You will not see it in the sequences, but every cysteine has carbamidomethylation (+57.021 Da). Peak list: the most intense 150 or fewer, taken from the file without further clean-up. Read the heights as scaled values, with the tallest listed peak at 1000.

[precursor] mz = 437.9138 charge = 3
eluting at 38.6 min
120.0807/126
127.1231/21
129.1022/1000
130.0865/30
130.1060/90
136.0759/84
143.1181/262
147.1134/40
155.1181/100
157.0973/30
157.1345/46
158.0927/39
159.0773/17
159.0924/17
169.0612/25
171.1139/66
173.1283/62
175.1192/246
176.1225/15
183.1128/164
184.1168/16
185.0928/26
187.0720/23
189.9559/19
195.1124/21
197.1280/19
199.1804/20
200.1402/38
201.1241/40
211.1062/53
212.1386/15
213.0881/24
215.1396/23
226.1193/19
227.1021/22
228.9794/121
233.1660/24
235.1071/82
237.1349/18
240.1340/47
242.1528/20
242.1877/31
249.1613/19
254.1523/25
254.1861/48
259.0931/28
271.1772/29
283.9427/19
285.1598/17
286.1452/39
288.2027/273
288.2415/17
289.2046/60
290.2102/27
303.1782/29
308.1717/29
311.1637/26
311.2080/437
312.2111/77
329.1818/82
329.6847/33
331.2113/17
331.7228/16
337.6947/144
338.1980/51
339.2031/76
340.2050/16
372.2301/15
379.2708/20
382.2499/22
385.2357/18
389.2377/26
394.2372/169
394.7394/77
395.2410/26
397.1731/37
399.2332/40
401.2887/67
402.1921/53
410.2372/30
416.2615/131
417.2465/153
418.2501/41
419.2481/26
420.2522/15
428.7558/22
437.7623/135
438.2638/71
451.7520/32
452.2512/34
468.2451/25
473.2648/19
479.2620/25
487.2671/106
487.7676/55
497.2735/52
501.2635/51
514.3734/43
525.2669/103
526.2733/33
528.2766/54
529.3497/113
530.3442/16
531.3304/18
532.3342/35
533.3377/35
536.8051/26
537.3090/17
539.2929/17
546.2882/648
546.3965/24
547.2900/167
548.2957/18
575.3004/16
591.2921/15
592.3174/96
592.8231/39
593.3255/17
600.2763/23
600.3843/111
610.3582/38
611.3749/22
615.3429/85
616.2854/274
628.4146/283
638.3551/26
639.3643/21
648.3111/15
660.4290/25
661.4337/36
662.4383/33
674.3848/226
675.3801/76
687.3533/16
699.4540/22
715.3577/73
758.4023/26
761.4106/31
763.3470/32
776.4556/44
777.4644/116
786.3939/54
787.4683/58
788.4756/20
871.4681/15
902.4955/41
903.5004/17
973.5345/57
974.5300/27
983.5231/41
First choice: GVT[-18.0106]VADLKEEIR (high)
Chemical formula: C57H98N16O19
Calculated monoisotopic mass: 1310.7194 Da
Precursor mass error: +0.1 ppm
Precursor neutral mass: 1310.720 Da
Residues whose order the peaks leave open: G1-V2
What each peak is:
y1 175.1192
y2 288.2027
y3 417.2465
y4 546.2882
y5 674.3848
y5++ 337.6947
y6 787.4683
y6++ 394.2372
y7 902.4955
y7++ 451.7520
y8 973.5345
y8++ 487.2671
y9++ 536.8051
b2 157.0973
b3 240.1340
b4 339.2031
b5 410.2372
b6 525.2669
b7 638.3551
y1-NH3 158.0927
y2-NH3 271.1772
y3-H2O 399.2332
y4-H2O 528.2766
y5-NH3++ 329.1818
y6-H2O++ 385.2357
a2 129.1022
a3 212.1386
a4 311.2080
a6 497.2735
a7 610.3582
int VA-CO 143.1181
int VT[-18.0106]-CO 155.1181
int AD-CO 159.0773
int VA 171.1139
int VT[-18.0106] 183.1128
int AD 187.0720
int LK 242.1877
int T[-18.0106]VA 254.1523
int EE 259.0931
a2 iso1 130.1060
y1 iso1 176.1225
int VT[-18.0106] iso1 184.1168
y2 iso1 289.2046
y2 iso2 290.2102
a4 iso1 312.2111
y5-NH3++ iso1 329.6847
y5++ iso1 338.1980
b4 iso1 340.2050
y6++ iso1 394.7394
y6++ iso2 395.2410
y3 iso1 418.2501
y7++ iso1 452.2512
y8++ iso1 487.7676
b6 iso1 526.2733
y9++ iso1 537.3090
y4 iso1 547.2900
y4 iso2 548.2957
b7 iso1 639.3643
y6 iso1 788.4756
y7 iso1 903.5004
y8 iso1 974.5300

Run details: Sample details: organism: Metallosphaera javensis; material: whole cells; treatment: none (host monoculture). Enzymatic digestion was performed using trypsin. Recorded with HCD fragmentation (instrument: Orbitrap Exploris 480).